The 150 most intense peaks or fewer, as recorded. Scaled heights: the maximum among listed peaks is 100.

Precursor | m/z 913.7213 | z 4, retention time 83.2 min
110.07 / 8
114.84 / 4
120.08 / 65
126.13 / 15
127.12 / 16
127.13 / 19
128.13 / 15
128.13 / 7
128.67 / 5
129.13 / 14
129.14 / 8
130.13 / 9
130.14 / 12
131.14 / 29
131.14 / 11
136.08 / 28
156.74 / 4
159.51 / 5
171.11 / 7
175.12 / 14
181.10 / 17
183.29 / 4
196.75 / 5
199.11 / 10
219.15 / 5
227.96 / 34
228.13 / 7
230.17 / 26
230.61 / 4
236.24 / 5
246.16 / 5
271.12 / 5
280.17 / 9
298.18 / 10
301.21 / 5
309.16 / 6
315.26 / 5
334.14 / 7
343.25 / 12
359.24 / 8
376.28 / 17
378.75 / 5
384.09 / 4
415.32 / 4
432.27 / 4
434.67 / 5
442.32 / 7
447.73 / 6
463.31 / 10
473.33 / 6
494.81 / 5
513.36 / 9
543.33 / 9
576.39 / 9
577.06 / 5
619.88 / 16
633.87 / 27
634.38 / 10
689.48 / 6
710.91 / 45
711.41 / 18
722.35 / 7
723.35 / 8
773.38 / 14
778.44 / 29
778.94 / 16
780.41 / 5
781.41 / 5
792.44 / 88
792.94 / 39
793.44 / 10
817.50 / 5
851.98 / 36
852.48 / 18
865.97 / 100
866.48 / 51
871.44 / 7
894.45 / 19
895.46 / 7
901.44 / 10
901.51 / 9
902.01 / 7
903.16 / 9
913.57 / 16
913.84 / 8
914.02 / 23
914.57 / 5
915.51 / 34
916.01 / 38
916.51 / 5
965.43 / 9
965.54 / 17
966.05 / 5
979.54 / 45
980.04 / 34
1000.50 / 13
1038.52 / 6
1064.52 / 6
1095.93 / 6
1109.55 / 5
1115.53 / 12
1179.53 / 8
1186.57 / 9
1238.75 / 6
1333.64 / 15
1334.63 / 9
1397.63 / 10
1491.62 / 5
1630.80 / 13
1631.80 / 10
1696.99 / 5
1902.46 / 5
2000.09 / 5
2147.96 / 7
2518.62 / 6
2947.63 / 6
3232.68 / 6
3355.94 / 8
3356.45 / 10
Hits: {"(tmt)-LVAGGSRPEGLPGYFVQPTVFADVQDDM(ox)TIAR": 0.99}
Modified residues: a TMT 6/10/11-plex tag on the N-terminus and oxidation on M28 | Chemical formula: C160[13C]4H256N41[15N]O50S | Error: -1.2 ppm | Matched intensity: 67% | Bonds covered: 16 of 31
Matched peaks: imm. F at 120.08, reporter ion at 126.13, reporter ion at 127.12, reporter ion at 127.13, reporter ion at 128.13, reporter ion at 128.13, reporter ion at 129.13, reporter ion at 129.14, reporter ion at 130.13, reporter ion at 130.14, reporter ion at 131.14, reporter ion at 131.14, imm. Y at 136.08, internal VA at 171.11, y1 at 175.12, internal PT-18 at 181.10, internal PT at 199.11, internal VQ at 228.13, tag ion at 230.17, y2 at 246.16, internal PTV-18 at 280.17, internal PTV at 298.18, a1 at 315.26, internal FAD at 334.14, b1 at 343.25, y3 at 359.24, b2 at 442.32, b3 at 513.36, y5-64 at 543.33, b11^2+ at 633.87, b11^2+ isotope at 634.38, b13^2+ at 710.91, b13^2+ isotope at 711.41, y6 at 722.35, y7-64 at 773.38, b14^2+ at 792.44, b14^2+ isotope at 792.94, b14^2+ 2nd isotope at 793.44, b15^2+ at 865.97, b15^2+ isotope at 866.48, y8-64 at 901.44, b16^2+ at 915.51, b16^2+ isotope at 916.01, b16^2+ 2nd isotope at 916.51, y8 at 965.43, b17^2+ at 979.54, b17^2+ isotope at 980.04, y9-64 at 1000.50, y10-64 at 1115.53, y10 at 1179.53, y11-64 at 1186.57, y12-64 at 1333.64, y12-64 isotope at 1334.63, y12 at 1397.63, y15-64 at 1630.80, y15-64 isotope at 1631.80

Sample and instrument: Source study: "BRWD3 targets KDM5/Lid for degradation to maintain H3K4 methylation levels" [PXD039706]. Sample organism: Drosophila melanogaster. Digestion enzyme: trypsin. The peptide ions were fragmented by HCD; the mass spectrometer was Orbitrap Fusion.